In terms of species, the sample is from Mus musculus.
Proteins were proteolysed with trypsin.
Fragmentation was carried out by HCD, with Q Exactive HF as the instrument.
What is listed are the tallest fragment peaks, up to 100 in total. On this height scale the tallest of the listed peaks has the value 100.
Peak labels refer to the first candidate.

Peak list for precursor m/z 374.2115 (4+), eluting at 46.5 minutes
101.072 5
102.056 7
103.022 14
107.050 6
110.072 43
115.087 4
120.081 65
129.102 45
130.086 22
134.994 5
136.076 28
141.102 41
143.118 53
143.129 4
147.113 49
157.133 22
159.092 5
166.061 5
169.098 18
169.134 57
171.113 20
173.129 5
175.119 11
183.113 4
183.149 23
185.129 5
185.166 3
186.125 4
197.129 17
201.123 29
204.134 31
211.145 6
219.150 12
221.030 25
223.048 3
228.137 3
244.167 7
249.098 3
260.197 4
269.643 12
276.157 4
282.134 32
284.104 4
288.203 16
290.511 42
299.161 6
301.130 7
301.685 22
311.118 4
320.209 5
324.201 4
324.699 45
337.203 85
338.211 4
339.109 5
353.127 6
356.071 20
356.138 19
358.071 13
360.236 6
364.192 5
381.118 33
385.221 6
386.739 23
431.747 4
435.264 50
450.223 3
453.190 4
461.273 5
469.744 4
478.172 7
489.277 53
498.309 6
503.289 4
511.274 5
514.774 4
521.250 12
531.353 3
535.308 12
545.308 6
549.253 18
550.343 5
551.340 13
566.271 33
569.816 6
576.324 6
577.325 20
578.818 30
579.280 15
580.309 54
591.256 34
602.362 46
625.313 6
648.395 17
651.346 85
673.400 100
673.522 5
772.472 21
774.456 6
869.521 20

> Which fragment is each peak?
immonium E at 102.056 | immonium H at 110.072 | y1-H2O at 129.102 | y1-NH3 at 130.086 | immonium Y at 136.076 | y1 at 147.113 | y2-H2O at 186.125 | y2 at 204.134 | y8^3 at 290.511 | y5^2 at 301.685 | y6^2 at 337.203 | y3 at 360.236 | y7^2 at 386.739 | y8^2 at 435.264 | y4 at 489.277 | y5 at 602.362 | b5 at 625.313 | y6 at 673.400 | y7 at 772.472 | y8 at 869.521

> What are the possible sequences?
NYHPLPVALERGK, probability 99%

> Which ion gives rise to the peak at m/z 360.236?
m/z 360.236 is identified as y3, representing the last 3 residues (RGK), charge 1+.

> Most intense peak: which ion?
The ion observed at m/z 673.400 is y6. It represents the last 6 residues (ALERGK), charge 1+.